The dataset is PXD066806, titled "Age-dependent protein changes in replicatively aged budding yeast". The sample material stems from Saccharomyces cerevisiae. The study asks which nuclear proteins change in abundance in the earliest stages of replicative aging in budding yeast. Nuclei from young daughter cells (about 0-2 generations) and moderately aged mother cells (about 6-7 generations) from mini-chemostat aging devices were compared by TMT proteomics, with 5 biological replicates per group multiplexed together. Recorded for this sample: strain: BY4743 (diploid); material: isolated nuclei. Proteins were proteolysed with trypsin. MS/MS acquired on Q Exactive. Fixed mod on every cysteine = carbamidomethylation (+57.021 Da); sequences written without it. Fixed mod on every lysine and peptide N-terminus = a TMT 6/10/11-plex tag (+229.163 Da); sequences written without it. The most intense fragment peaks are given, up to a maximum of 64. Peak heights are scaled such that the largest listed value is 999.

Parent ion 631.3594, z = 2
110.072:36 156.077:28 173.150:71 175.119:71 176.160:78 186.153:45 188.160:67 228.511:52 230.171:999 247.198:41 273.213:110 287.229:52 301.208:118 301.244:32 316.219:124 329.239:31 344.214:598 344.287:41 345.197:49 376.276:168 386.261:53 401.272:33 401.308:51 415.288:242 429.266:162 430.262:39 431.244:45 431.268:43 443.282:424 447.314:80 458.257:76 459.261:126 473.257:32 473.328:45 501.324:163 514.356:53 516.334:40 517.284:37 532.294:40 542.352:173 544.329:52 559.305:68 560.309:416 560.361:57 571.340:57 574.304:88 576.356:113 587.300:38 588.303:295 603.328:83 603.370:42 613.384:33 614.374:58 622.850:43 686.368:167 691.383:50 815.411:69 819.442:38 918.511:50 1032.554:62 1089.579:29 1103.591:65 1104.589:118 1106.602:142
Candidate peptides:
  NVQDEAK (0.99)
Modified residues: only the fixed ones | Error: -2.9 ppm | Intensity explained: 46% | Cleavages seen: 6 of 6 | Organism: Saccharomyces cerevisiae | Neutral mass: 1260.704 Da
Annotated peaks:
110.072 36 n/a
156.077 28 n/a
173.150 71 n/a
175.119 71 n/a
176.160 78 n/a
186.153 45 n/a
188.160 67 n/a
228.511 52 n/a
230.171 999 tag ion
247.198 41 n/a
273.213 110 n/a
287.229 52 n/a
301.208 118 n/a
301.244 32 n/a
316.219 124 a1
329.239 31 n/a
344.214 598 b1
344.287 41 n/a
345.197 49 n/a
376.276 168 y1
386.261 53 n/a
401.272 33 n/a
401.308 51 n/a
415.288 242 a2
429.266 162 n/a
430.262 39 n/a
431.244 45 n/a
431.268 43 n/a
443.282 424 b2
447.314 80 y2
458.257 76 n/a
459.261 126 n/a
473.257 32 n/a
473.328 45 n/a
501.324 163 n/a
514.356 53 n/a
516.334 40 n/a
517.284 37 n/a
532.294 40 n/a
542.352 173 n/a
544.329 52 n/a
559.305 68 n/a
560.309 416 n/a
560.361 57 n/a
571.340 57 b3
574.304 88 n/a
576.356 113 y3
587.300 38 n/a
588.303 295 n/a
603.328 83 n/a
603.370 42 n/a
613.384 33 n/a
614.374 58 n/a
622.850 43 precursor-NH3²⁺
686.368 167 b4
691.383 50 y4
815.411 69 b5
819.442 38 y5
918.511 50 y6
1032.554 62 n/a
1089.579 29 n/a
1103.591 65 n/a
1104.589 118 n/a
1106.602 142 n/a